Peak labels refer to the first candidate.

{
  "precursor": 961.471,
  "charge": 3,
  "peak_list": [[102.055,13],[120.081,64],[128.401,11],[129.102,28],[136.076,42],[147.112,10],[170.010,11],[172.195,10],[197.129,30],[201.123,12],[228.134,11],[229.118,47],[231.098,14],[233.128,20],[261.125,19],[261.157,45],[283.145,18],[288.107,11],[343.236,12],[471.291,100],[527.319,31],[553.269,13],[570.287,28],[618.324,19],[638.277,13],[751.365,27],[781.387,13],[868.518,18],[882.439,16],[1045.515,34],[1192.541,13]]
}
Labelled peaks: 102.055: E immonium, 120.081: F immonium, 129.102: y_1-H2O, 136.076: Y immonium, 147.112: y_1, 201.123: a_2, 228.134: int. LN, 229.118: b_2, 231.098: int. TE, 233.128: int. PY-CO, 261.125: int. PY, 261.157: y_2, 471.291: y_4, 553.269: b_5-NH3, 570.287: b_5, 618.324: y_5, 638.277: int. PYFTE, 751.365: b_7-NH3, 781.387: y_6, 882.439: y_7, 1045.515: y_8
Match: VELNNPTPYFTELTAFYTYM[Oxidation]PINK
Chance of being right: 0.90
PTMs: oxidation on M20; Elemental formula: C135H196N28O40S; Theoretical neutral mass: 2881.3884 Da; Intensity explained: 78%; Bond coverage: 9 of 23; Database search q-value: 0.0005; From protein: Oligopeptide ABC transporter substrate-binding protein OppA (oppA, A0A6M4JM05); Species: Bacillus subtilis; Measured neutral mass: 2881.391 Da; Stretches of unproven order: V1-E2, L3-N5, P6-F16, P21-I22

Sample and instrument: The sample was obtained from Bacillus subtilis subsp. subtilis str. 168. The sample: strain: 168. The protease used was trypsin. These spectra were measured on Q Exactive.